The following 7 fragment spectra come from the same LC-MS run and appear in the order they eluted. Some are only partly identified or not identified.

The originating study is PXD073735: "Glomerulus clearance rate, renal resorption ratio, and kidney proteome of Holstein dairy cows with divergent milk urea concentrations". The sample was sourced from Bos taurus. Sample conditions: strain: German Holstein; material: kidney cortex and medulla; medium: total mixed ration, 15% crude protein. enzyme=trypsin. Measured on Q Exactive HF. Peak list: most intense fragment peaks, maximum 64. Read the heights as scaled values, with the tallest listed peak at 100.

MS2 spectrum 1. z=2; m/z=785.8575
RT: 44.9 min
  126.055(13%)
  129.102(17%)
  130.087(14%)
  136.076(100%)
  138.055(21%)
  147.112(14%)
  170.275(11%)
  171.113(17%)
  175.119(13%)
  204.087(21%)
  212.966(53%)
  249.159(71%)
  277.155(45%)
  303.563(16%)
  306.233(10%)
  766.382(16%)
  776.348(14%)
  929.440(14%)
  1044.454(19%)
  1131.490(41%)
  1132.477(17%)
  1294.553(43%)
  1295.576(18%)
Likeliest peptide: IYYSDYTNQM[Dioxidation]IK 0.80
Marked peaks: 136.076 (immonium Y); 249.159 (a2); 277.155 (b2); 1294.553 (y10); 1131.490 (y9); 1044.454 (y8); 129.102 (y1-18); 766.382 (y6); 929.440 (y7); 147.112 (y1); 130.087 (y1-17)

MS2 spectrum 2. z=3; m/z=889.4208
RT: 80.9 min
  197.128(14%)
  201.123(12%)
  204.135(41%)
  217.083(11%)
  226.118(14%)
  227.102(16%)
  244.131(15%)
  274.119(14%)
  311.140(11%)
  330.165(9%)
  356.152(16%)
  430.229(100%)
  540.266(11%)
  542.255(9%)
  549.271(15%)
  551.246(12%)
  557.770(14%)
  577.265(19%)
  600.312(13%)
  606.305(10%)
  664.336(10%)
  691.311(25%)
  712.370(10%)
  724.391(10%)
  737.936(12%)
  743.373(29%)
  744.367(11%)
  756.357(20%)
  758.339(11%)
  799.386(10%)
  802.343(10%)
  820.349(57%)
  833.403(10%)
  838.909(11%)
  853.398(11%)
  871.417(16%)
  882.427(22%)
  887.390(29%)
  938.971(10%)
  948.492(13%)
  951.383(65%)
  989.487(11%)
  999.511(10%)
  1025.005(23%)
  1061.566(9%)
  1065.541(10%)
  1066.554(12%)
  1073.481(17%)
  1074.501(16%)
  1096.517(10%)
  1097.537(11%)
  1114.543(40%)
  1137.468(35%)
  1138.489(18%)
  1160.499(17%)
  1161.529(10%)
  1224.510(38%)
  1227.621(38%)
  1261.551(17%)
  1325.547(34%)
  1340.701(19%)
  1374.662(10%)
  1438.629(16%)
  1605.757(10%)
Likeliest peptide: LDKPSGNSVSEIITSWMENM[Oxidation]PEGK isolated at M+1 0.99
Theoretical neutral mass: 2664.2411 Da
Backbone bonds with an ion: 13 of 23
Source protein: Amino acid transporter heavy chain SLC3A1 (SLC3A1, Q3SZF7)
Location: 416-439
Marked peaks: 430.229 (y4); 951.383 (y8); 820.349 (y7); 204.135 (y2); 1114.543 (b11); 1224.510 (y10); 1227.621 (b12); 1137.468 (y9); 1325.547 (y11); 887.390 (y8-64); 691.311 (y6); 577.265 (y5); 1340.701 (b13); 1261.551 (y11-64); 1160.499 (y10-64); 1438.629 (y12); 227.102 (internal PE); 244.131 (internal DK); 557.770 (b11^2); 274.119 (internal SW); 201.123 (a2); 217.083 (internal SE); 802.343 (y7-18); 1096.517 (b11-18); 712.370 (b7); 799.386 (b8); 542.255 (internal PSGNSV); 330.165 (internal SEI)

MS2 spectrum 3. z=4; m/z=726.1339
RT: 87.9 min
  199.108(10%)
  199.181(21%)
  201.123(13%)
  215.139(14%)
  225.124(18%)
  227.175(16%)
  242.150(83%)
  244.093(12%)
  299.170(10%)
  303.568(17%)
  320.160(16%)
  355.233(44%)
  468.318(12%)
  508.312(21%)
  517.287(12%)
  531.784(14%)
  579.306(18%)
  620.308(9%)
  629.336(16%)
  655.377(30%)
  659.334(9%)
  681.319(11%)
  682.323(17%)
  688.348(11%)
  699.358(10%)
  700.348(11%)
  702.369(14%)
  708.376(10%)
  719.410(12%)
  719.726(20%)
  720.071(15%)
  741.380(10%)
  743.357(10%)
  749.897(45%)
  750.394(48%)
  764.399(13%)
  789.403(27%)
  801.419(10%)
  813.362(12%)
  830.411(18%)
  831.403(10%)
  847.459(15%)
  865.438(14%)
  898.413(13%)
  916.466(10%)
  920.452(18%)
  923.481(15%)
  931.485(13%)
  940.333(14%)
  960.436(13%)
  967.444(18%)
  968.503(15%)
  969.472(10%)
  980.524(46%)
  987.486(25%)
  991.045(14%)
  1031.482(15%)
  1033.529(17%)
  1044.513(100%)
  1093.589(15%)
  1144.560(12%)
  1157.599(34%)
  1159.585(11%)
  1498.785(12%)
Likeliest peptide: IQLISNMLDKVNEMIIGGGM[Oxidation]AFTFLK isolated at M+2 0.85
Theoretical neutral mass: 2898.5057 Da
Backbone bonds with an ion: 9 of 25
Source protein: Phosphoglycerate kinase 1 (PGK1, Q3T0P6)
Location: 221-246
Marked peaks: 1044.513 (y10); 242.150 (b2); 750.394 (b13^2 13C); 749.897 (b13^2); 355.233 (b3); 1157.599 (y11); 655.377 (y5); 987.486 (y9); 508.312 (y4); 225.124 (b2-17); 579.306 (y11^2); 320.160 (internal AFT); 468.318 (b4); 1498.785 (b13); 969.472 (y9-18); 741.380 (b13-17^2)

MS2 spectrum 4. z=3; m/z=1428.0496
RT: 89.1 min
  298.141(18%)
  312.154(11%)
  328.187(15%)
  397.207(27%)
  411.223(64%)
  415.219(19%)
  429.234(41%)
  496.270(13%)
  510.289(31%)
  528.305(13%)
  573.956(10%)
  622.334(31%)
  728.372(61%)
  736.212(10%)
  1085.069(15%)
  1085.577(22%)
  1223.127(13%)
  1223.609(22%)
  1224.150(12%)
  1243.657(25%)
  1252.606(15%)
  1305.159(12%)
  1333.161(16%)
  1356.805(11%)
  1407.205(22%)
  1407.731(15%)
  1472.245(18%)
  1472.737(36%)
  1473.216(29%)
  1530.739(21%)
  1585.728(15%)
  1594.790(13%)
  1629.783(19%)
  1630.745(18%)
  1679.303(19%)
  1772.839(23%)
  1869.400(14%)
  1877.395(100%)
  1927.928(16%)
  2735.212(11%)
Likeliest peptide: VIDTVPLGEVAEDMFGYFEPLYQVIPDMPRPPETFLR isolated at M+1 0.90
Theoretical neutral mass: 4280.1214 Da
Backbone bonds with an ion: 11 of 36
Source protein: Acyl-CoA-binding domain-containing protein 4 (ACBD4, Q2KHT9)
Location: 99-135
Marked peaks: 1877.395 (y32^2); 411.223 (b4-18); 728.372 (y12^2); 429.234 (b4); 1472.737 (y24^2 13C); 510.289 (b5-18); 622.334 (y10^2); 397.207 (internal PLGE); 1243.657 (y10); 1085.577 (y18^2 13C); 1629.783 (y27^2); 1679.303 (y28^2); 1472.245 (y24^2); 1333.161 (y22^2); 1085.069 (y18^2); 1585.728 (y26-17^2); 328.187 (b3); 1223.127 (y20^2); 528.305 (b5)

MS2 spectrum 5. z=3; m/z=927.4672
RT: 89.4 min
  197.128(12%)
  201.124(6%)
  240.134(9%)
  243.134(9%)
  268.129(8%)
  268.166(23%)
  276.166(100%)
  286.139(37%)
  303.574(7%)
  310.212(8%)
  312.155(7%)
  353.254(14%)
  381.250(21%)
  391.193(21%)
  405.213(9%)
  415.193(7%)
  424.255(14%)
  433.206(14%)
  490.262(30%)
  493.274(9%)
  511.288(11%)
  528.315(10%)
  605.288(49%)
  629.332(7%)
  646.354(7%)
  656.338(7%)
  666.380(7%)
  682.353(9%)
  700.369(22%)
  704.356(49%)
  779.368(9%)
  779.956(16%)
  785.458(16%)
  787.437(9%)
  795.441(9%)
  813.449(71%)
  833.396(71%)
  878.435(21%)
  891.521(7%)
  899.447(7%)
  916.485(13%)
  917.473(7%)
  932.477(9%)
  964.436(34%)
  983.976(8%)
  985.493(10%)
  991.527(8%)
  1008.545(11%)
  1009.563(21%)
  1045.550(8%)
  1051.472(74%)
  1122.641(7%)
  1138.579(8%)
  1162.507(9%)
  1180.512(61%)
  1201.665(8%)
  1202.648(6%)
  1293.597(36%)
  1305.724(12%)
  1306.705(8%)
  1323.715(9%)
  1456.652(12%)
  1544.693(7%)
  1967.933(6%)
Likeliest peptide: EGVFPGLIPVLNSYLESMEVDVDTR isolated at M+1 0.99
Theoretical neutral mass: 2778.3786 Da
Backbone bonds with an ion: 17 of 24
Source protein: Glutamate--cysteine ligase (GCLC, A0A3Q1MN33)
Location: 535-559
Marked peaks: 276.166 (y2); 1051.472 (y9); 813.449 (b8); 833.396 (y7); 1180.512 (y10); 605.288 (y5); 704.356 (y6); 286.139 (b3); 1293.597 (y11); 964.436 (y8); 490.262 (y4); 268.166 (internal PGL); 700.369 (b7); 1009.563 (b10); 391.193 (y3); 381.250 (internal PGLI); 785.458 (a8); 424.255 (internal PVLN); 433.206 (b4); 197.128 (internal PV); 1305.724 (b13-18); 1456.652 (y12); 511.288 (internal PVLNS); 405.213 (a4); 1162.507 (y10-18); 243.134 (internal LE); 1323.715 (b13); 682.353 (b7-18); 795.441 (b8-18); 1306.705 (b13-17); 310.212 (internal IPV); 268.129 (b3-18); 983.976 (y17^2); 415.193 (b4-18); 1122.641 (b11)

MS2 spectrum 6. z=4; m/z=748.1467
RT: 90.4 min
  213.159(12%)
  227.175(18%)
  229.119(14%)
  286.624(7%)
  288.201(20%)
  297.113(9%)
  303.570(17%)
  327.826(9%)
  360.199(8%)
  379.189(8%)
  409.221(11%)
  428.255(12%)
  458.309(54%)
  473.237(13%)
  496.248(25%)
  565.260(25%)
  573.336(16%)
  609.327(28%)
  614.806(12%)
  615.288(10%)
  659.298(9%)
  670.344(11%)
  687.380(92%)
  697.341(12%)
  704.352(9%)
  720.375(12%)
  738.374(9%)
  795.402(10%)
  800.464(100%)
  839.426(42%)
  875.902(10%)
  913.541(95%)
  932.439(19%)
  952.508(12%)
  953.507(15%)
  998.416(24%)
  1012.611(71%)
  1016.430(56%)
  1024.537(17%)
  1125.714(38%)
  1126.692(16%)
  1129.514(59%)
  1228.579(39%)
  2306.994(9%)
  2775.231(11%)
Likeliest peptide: FADSHELSELVYSASNLLVLLNDGILR isolated at M+1 0.90
Theoretical neutral mass: 2987.5604 Da
Backbone bonds with an ion: 12 of 26
Source protein: Peroxisomal membrane protein PEX16 (PEX16, Q2KII7)
Location: 40-66
Marked peaks: 800.464 (y7); 913.541 (y8); 687.380 (y6); 1012.611 (y9); 1129.514 (b10); 1016.430 (b9); 458.309 (y4); 1228.579 (b11); 1125.714 (y10); 565.260 (b10^2); 998.416 (b9-18); 288.201 (y2); 932.439 (b17^2); 227.175 (internal LL); 573.336 (y5); 614.806 (b11^2); 213.159 (internal LV); 670.344 (y6-17); 875.902 (b16^2)

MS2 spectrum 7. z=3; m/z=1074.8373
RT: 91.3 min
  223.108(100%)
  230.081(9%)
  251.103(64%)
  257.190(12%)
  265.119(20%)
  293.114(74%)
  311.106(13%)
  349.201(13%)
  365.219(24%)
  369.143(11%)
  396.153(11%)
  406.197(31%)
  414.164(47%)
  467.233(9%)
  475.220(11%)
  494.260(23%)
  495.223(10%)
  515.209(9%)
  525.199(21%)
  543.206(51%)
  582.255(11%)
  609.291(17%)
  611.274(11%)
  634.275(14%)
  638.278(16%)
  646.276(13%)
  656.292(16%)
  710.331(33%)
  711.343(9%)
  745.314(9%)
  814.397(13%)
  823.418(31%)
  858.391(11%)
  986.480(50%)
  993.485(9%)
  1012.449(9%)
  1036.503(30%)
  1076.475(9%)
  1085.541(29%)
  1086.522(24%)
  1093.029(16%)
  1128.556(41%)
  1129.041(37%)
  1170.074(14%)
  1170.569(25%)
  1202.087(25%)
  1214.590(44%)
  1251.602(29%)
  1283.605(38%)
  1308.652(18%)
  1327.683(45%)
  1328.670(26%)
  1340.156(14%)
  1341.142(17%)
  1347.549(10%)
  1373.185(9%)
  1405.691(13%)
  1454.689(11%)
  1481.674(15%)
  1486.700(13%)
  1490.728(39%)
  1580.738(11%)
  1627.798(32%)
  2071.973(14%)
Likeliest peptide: SYYELYM[Oxidation]AISDELHYLEVYLTDEFAK isolated at M+1 0.99
Theoretical neutral mass: 3220.4839 Da
Backbone bonds with an ion: 19 of 25
Source protein: Vacuolar protein sorting-associated protein 35 (VPS35, Q2HJG5)
Location: 62-87
Marked peaks: 223.108 (a2); 293.114 (internal YE); 251.103 (b2); 543.206 (b4); 986.480 (y8); 414.164 (b3); 1327.683 (y11); 1214.590 (y10); 1128.556 (y19^2); 1490.728 (y12); 1283.605 (y21^2); 710.331 (y6); 1627.798 (y13); 823.418 (y7); 406.197 (internal YEL); 1036.503 (y17^2); 1085.541 (y9); 1251.602 (y21-64^2); 1202.087 (y20^2); 1170.569 (y20-64^2 13C); 365.219 (y3); 494.260 (y4); 525.199 (b4-18); 265.119 (internal YE-28); 609.291 (y5); 1093.029 (y18^2); 656.292 (b5); 638.278 (b5-18); 2071.973 (y17); 1340.156 (y22^2); 1170.074 (y20-64^2); 311.106 (internal YM[Oxidation]); 814.397 (y13^2); 396.153 (b3-18); 495.223 (internal LYM[Oxidation]A); 515.209 (a4)